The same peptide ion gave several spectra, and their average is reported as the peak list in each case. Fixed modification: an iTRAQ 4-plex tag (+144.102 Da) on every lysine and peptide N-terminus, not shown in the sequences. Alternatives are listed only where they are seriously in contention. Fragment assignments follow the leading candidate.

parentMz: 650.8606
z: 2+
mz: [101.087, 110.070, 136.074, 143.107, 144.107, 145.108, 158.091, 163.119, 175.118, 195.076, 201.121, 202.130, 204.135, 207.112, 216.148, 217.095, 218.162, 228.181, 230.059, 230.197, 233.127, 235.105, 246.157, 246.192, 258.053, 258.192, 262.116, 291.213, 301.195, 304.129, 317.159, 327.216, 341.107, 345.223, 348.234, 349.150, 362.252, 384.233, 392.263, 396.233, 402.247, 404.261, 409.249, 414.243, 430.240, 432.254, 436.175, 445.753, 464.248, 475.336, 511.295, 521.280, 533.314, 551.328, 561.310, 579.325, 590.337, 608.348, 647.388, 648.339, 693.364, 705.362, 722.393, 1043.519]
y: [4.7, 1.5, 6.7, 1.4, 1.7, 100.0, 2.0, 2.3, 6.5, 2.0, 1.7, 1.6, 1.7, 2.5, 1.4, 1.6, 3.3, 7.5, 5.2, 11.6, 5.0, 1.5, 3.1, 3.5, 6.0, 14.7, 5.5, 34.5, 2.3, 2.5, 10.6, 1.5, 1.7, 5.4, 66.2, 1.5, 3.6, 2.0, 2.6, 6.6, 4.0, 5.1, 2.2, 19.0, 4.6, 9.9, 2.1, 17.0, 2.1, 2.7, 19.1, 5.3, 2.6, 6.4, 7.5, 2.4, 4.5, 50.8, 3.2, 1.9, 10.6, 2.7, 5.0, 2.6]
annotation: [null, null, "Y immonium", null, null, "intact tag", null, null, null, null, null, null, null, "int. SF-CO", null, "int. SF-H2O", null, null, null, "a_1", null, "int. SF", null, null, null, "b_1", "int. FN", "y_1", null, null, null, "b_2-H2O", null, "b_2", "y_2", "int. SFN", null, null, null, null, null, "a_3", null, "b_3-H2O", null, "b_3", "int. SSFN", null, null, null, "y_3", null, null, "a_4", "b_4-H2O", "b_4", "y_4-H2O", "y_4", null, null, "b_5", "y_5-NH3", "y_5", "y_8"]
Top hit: ISSFNPYGK [0.99]
Modified residues: only the fixed ones; Calculated monoisotopic mass: 1299.7067 Da; Matched intensity: 74%; Bond coverage: 8 of 8; Source protein: Ferredoxin-dependent glutamate synthase 1, chloroplastic/mitochondrial (GLU1, Q9ZNZ7); Protein positions: 519-527; Taxon: Arabidopsis thaliana

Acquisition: The specimen is from Arabidopsis thaliana. Fragment ions were generated by HCD.